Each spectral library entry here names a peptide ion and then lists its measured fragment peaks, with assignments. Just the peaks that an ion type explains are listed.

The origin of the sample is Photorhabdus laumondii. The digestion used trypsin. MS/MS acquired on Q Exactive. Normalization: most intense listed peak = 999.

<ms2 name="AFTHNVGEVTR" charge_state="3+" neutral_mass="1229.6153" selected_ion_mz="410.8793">
<productMz>102.056 110.072 120.081 175.119 191.118 239.114 276.166 338.183 353.156 375.235 456.239 504.278 506.762 561.299 660.368 774.411</productMz>
<I>181 366 999 445 733 432 208 137 135 578 343 199 262 599 186 559</I>
<assignment>"Imm-E" "Imm-H" "Imm-F" "y1" "a2" "internal TH" "y2" "y9^3" "internal THN" "y3" "y8^2" "y4" "y9^2" "y5" "y6" "y7"</assignment>
</ms2>
How sure: 0.99

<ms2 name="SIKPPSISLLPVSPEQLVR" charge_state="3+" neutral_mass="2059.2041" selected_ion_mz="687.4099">
<productMz>169.134 173.129 175.119 197.129 201.123 284.161 371.218 395.230 396.734 405.740 414.733 453.275 482.261 512.794 515.332 595.346 610.359 723.441 741.426 792.463 810.474 828.458 905.547 923.560 927.526 1024.580 1036.640 1137.664</productMz>
<I>164 94 45 126 64 80 37 43 119 57 39 41 27 162 28 42 57 123 239 167 163 337 47 198 94 999 113 42</I>
<assignment>"internal PV-28" "a2" "y1" "internal PV" "b2" "internal PVS" "y6^2" "internal PPSI" "b8-18^2" "b8^2" "y7^2" "b9-18^2" "internal PPSIS" "y9^2" "y4" "internal PPSISL" "b6" "b7" "y6" "b8-18" "b8" "y7" "b9-18" "b9" "y8" "y9" "b10" "y10"</assignment>
</ms2>
How sure: 0.99

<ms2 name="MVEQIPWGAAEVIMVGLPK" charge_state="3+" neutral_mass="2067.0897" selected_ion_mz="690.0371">
<productMz>147.113 159.092 201.087 203.121 226.155 231.116 244.166 256.145 258.109 284.139 341.161 357.177 357.250 360.159 401.223 412.199 414.272 488.218 513.341 573.306 584.281 601.302 612.278 644.381 734.406 757.465 856.537 941.457 985.578 1012.492 1056.612 1184.671 1212.573</productMz>
<I>129 274 201 463 154 277 999 132 216 186 170 123 189 134 122 138 351 450 335 133 164 500 411 577 155 831 385 219 299 171 184 191 130</I>
<assignment>"y1" "Imm-W" "internal AE" "a2" "y2-18" "b2" "y2" "internal PW-28" "internal EQ" "internal PW" "internal PWG" "internal VEQ" "y3" "b3" "internal IMVG" "internal PWGA" "y4" "b4" "y5" "a5" "b5-17" "b5" "internal PWGAAE" "y6" "y14^2" "y7" "y8" "b8" "y9" "b9" "y10" "y12" "b11"</assignment>
</ms2>
How sure: 0.99

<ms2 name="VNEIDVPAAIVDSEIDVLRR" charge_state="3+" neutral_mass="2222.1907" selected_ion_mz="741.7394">
<productMz>169.097 175.119 186.124 197.092 214.119 216.098 240.134 244.093 326.134 343.162 353.219 357.178 439.219 472.204 494.283 543.373 567.314 571.274 693.393 728.909 768.925 777.437 826.971 884.485 941.027 987.560 996.549 1005.549 1062.569</productMz>
<I>93 81 40 107 330 41 57 153 74 327 44 48 38 48 103 141 74 54 39 41 52 999 386 699 314 111 60 268 60</I>
<assignment>"internal PA" "y1" "a2" "b2-17" "b2" "internal NE-28" "internal PAA" "internal NE" "b3-17" "b3" "internal PAAI" "internal NEI" "b4-17" "internal NEID" "y8^2" "y4" "internal PAAIVD" "b5" "y12^2" "y13^2" "y14-17^2" "y14^2" "y15^2" "y16^2" "y17^2" "y8" "y18-18^2" "y18^2" "y19^2"</assignment>
</ms2>
How sure: 0.99

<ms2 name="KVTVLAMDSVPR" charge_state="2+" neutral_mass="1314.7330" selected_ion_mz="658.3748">
<productMz>101.108 173.129 175.119 185.129 200.176 201.124 210.160 211.144 228.171 255.145 272.172 314.208 329.218 400.293 410.277 428.288 458.273 513.378 523.360 541.372 573.301 612.409 649.372 649.870 704.341 775.377 858.477 888.462 987.530 1070.567 1088.579 1187.648</productMz>
<I>96 82 47 85 81 92 79 46 187 75 132 39 91 106 37 103 360 89 34 93 131 57 80 82 262 702 46 711 282 34 999 264</I>
<assignment>"a1" "internal VT-28" "y1" "internal LA" "a2" "internal VT" "b2-18" "b2-17" "b2" "y2-17" "y2" "internal TVL" "b3" "a4" "b4-18" "b4" "y4" "a5" "b5-18" "b5" "y5" "b6" "prec-18^2" "prec-18^2+i" "y6" "y7" "b8" "y8" "y9" "y10-18" "y10" "y11"</assignment>
</ms2>
How sure: 0.99